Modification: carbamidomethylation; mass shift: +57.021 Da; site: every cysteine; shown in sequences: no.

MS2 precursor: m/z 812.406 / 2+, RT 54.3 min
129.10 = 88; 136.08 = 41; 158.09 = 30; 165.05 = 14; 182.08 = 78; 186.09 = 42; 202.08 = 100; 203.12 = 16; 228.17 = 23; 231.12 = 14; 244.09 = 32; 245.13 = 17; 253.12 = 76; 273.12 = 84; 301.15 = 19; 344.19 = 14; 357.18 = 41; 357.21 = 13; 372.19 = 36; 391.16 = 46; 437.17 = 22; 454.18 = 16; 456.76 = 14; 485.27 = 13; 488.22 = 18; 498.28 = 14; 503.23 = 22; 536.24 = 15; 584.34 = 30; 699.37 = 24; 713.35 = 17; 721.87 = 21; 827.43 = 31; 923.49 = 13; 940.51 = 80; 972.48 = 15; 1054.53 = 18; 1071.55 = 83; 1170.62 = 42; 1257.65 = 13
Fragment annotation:
- 182.08: y1
- 253.12: y2
- 228.17: b2
- 357.21: b3
- 584.34: b5
- 699.37: b6
- 827.43: b7
- 940.51: b8
- 1071.55: b9
- 1170.62: b10
- 1257.65: b11
- 721.87: b13(2+)
- 437.17: y4-17
- 536.24: y5-17
- 923.49: b8-17
- 1054.53: b9-17
- 713.35: b13-17(2+)
- 158.09: internal-NA-28
- 186.09: internal-NA
- 202.08: internal-SN
- 203.12: internal-MV-28
- 231.12: internal-MV
- 244.09: internal-EN
- 245.13: internal-LM
- 273.12: internal-SNA
- 301.15: internal-VSN
- 357.18: internal-ENI
- 372.19: internal-KEN
- 485.27: internal-KENI
- 488.22: internal-DQLM
- 136.08: imm. Y
Best candidate: VKENIDQLMVSNAY
Assignment confidence: 98%
Elemental formula: C70H114N18O24S | Monoisotopic mass: 1622.7974 Da | Intensity explained: 82% | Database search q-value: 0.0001 | Precursor neutral mass: 1622.797 Da | Residues whose order the peaks leave open: V1-K2, N4-I5

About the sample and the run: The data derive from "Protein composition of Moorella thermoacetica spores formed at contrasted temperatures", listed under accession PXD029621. The sample was obtained from Moorella thermoacetica ATCC 39073. Experimental condition: strain: ATCC 39073; material: spores; treatment: sporulation at 55 °C; medium: meat liver agar; extract: total spore protein extract. The peptides come from proteins digested with trypsin. Mass spectrometer: Exactive Plus. Fragmentation method: HCD.